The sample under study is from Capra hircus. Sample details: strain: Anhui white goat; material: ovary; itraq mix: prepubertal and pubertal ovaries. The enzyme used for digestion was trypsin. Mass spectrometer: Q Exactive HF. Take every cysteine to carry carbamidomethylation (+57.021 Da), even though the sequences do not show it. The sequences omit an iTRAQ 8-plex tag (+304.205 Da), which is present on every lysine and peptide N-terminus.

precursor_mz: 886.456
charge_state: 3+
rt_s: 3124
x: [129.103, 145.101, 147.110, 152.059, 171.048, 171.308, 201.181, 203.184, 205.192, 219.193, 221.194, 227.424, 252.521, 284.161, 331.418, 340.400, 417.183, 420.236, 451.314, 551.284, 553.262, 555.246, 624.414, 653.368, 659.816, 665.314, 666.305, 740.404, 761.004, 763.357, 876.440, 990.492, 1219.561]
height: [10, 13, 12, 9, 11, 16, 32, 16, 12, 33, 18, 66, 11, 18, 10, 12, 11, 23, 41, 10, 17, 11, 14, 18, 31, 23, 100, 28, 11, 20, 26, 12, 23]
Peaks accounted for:
451.314,y1 +K
653.368,y3 +SD
740.404,y4 +S
420.236,b1 +N(deam)
551.284,b2 +M
666.305,b3 +D
763.357,b4 +P
876.440,b5 +L
990.492,b6 +N
1219.561,b8 +DN
Sequences that fit:
* N(deam)MDPLNDNVTSLLNASSDK 0.99
PTMs: deamidation on N1
Formula: C97[13C]14H185N29[15N]2O41S
Theoretical neutral mass: 2656.3475 Da
Explained intensity: 42%
Bond coverage: 10 of 18
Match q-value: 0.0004
Source protein: Myosin-11 (MYH11, A0A452E5B5)
Species: Capra hircus
Precursor neutral mass: 2656.346 Da